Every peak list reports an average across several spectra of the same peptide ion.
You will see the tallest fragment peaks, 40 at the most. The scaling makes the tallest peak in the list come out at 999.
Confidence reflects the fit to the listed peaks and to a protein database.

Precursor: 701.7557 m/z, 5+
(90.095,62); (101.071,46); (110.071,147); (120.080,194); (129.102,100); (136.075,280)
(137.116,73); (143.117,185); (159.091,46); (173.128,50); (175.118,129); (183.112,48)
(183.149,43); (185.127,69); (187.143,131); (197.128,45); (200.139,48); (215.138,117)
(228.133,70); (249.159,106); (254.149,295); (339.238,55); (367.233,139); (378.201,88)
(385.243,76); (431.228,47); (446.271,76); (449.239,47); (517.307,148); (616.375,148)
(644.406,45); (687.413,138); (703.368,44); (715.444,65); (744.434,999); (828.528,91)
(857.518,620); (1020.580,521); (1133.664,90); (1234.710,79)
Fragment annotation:
120.080,imm(F)
136.075,imm(Y)
175.118,y1
185.127,internal AI
187.143,internal TL-CO
197.128,internal TL-H2O
215.138,internal TL
228.133,internal GAV
367.233,internal VIPG
378.201,internal TLY
385.243,internal AVTL
446.271,y4
517.307,y5
616.375,y6
687.413,y7
744.434,y8
857.518,y9
1020.580,y10
1133.664,y11
1234.710,y12
Matches:
1. TN[+0.9840]SDPDGVDFVIPGN[+0.9840]DDAIRAVTLYLGAVAATVR - very likely, 90%
PTMs: deamidation on N2 and deamidation on N15 | Formula: C153H242N40O54 | Matched intensity: 72% | Protein match: Small ribosomal subunit protein uS2 (rpsB, P0A7V0) | Species: Escherichia coli

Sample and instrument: The sample material stems from Escherichia coli. Fragmentation mode: HCD.